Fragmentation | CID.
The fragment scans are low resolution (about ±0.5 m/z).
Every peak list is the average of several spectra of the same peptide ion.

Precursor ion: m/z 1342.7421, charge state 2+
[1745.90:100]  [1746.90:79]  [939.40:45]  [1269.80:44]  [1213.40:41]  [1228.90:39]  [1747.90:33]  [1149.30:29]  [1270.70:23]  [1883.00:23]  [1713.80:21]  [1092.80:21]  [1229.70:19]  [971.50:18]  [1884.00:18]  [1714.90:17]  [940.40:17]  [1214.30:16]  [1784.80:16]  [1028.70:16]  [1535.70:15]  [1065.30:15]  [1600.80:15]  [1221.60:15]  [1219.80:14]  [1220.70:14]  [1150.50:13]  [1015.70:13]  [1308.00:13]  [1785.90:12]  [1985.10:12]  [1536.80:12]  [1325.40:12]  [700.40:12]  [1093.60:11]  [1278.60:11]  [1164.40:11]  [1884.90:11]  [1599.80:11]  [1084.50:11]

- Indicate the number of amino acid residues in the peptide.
  Peptide length = 24 residues.

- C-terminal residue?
  Lysine, K.

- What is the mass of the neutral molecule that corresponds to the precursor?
  2683.470 Da, found by subtracting 1.00728 from the m/z and multiplying the difference by 2.

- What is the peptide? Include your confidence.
  1) IDEVVVFHPLGEQHIASIAQIQLK: almost certain

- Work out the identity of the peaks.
  m/z 700.40: y6
m/z 939.40: b8
m/z 940.40: b8 M+1
m/z 971.50: y9
m/z 1015.70: y18^2
m/z 1028.70: b19^2
m/z 1065.30: y19^2
m/z 1084.50: y10
m/z 1164.40: y21^2
m/z 1213.40: b22^2
m/z 1219.80: y22-18^2
m/z 1221.60: y11
m/z 1228.90: y22^2
m/z 1269.80: b23^2
m/z 1535.70: y14
m/z 1536.80: y14 M+1
m/z 1600.80: b14
m/z 1713.80: b15
m/z 1714.90: b15 M+1
m/z 1745.90: y16
m/z 1746.90: y16 M+1
m/z 1784.80: b16
m/z 1785.90: b16 M+1
m/z 1883.00: y17
m/z 1884.00: y17 M+1
m/z 1985.10: b18

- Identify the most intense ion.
  m/z 1745.90: y16, the last 16 residues (PLGEQHIASIAQIQLK), charge 1+.

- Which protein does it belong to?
  Chaperone protein ClpB (clpB, P63284), residues 757 to 780.

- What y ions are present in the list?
  y6, y9, y10, y11, y14, y16, y17, y18, y19, y21 and y22.